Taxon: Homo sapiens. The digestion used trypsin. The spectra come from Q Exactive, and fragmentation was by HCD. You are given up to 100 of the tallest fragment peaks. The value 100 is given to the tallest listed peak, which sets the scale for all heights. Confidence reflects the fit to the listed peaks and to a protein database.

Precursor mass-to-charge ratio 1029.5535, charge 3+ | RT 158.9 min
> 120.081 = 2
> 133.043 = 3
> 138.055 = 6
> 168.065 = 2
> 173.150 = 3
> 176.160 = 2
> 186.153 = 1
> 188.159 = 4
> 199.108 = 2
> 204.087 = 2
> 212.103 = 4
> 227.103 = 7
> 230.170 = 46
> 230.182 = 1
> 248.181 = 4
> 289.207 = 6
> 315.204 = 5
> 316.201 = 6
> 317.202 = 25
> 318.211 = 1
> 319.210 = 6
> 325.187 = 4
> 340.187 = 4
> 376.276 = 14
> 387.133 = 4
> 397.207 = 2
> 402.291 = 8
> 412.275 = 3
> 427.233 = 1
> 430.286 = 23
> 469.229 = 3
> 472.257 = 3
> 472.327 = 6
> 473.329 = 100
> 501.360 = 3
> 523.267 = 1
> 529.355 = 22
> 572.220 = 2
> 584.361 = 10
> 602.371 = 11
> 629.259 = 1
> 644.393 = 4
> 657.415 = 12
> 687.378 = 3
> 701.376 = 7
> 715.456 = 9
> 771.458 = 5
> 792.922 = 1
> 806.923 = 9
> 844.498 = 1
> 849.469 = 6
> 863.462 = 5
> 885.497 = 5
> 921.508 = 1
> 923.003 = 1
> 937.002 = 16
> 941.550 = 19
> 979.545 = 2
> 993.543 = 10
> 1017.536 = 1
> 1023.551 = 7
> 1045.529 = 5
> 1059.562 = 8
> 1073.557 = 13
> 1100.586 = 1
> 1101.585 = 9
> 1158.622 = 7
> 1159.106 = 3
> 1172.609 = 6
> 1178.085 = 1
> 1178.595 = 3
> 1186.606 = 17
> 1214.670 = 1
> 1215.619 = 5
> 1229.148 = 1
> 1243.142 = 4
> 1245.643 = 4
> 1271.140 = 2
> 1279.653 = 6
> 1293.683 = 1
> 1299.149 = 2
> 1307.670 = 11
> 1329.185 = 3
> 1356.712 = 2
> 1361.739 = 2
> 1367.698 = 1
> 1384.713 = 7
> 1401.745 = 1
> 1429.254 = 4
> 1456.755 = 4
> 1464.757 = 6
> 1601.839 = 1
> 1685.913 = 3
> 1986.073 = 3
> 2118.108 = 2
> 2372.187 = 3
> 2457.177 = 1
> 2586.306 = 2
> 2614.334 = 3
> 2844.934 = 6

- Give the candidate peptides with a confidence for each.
  (tmt)-SLVQNNC(cam)LSRPNIFLC(cam)PEIEPK(tmt) (confidence 99%)

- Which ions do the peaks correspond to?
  {"imm F": 120.08, "imm C(cam)": 133.04, "int. PE-CO": 199.11, "int. PN": 212.10, "int. PE": 227.10, "whole tag": 230.17, "a1": 289.21, "b1": 317.20, "int. PNI": 325.19, "int. PEI": 340.19, "y1": 376.28, "int. C(cam)PE": 387.13, "a2": 402.29, "b2-H2O": 412.28, "b2": 430.29, "int. PEIE": 469.23, "int. PNIF": 472.26, "y2": 473.33, "a3": 501.36, "b3": 529.36, "y3-H2O": 584.36, "y3": 602.37, "b4": 657.42, "b10^2": 701.38, "y4": 715.46, "b5": 771.46, "b12^2": 806.92, "y5": 844.50, "b13^2": 863.46, "b6": 885.50, "y13^2": 921.51, "b14^2": 937.00, "y6": 941.55, "b15^2": 993.54, "a7": 1017.54, "prec-H2O^3": 1023.55, "b7": 1045.53, "b16^2": 1073.56, "y7": 1101.59, "b8": 1158.62, "b18-NH3^2": 1178.09, "b18-NH3^2+i": 1178.60, "b18^2": 1186.61, "y8": 1214.67, "y18^2": 1215.62, "b19^2": 1243.14, "b9": 1245.64, "y19-NH3^2": 1271.14, "y19^2": 1279.65, "b20-NH3^2": 1299.15, "b20^2": 1307.67, "y20^2": 1329.19, "y9": 1361.74, "b10-NH3": 1384.71, "b10": 1401.75, "y12": 1685.91, "b15": 1986.07, "b18": 2372.19, "b20": 2614.33}

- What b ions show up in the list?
  b1, b2, b3, b4, b5, b6, b7, b8, b9, b10, b12, b13, b14, b15, b16, b18, b19 and b20.

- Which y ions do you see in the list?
  y1, y2, y3, y4, y5, y6, y7, y8, y9, y12, y13, y18, y19 and y20.